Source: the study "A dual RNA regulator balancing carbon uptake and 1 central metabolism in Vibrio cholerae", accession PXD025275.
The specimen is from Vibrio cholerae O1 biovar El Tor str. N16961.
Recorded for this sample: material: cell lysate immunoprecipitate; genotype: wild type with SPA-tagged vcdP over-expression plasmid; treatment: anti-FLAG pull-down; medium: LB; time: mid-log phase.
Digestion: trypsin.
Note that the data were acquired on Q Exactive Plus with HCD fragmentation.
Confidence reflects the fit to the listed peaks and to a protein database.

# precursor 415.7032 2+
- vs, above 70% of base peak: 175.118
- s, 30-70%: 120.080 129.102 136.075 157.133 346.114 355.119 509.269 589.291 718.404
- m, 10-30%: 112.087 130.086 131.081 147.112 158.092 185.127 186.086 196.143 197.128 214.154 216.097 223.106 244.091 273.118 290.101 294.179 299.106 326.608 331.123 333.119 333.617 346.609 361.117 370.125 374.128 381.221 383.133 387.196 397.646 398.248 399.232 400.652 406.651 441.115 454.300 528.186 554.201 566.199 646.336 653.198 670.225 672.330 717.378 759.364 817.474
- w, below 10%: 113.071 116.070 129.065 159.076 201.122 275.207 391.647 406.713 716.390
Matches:
#1 ASYGSAFK (confident)
Modified residues: none
Formula: C38H55N9O12
Theoretical neutral mass: 829.3970 Da
Mass error: -6.2 ppm
Share of listed intensity explained: 21%
From protein: Vitamin B12 transporter BtuB (btuB, Q9KVI9)
Residues: 403-410
Species: Vibrio cholerae
Observed mass: 829.392 Da
Fragment annotation: 120.080: Imm-F | 129.102: y1-H2O | 130.086: y1-NH3 | 131.081: a2 | 136.075: Imm-Y | 147.112: y1 | 159.076: b2 | 294.179: y2 | 509.269: y5 | 672.330: y6 | 759.364: y7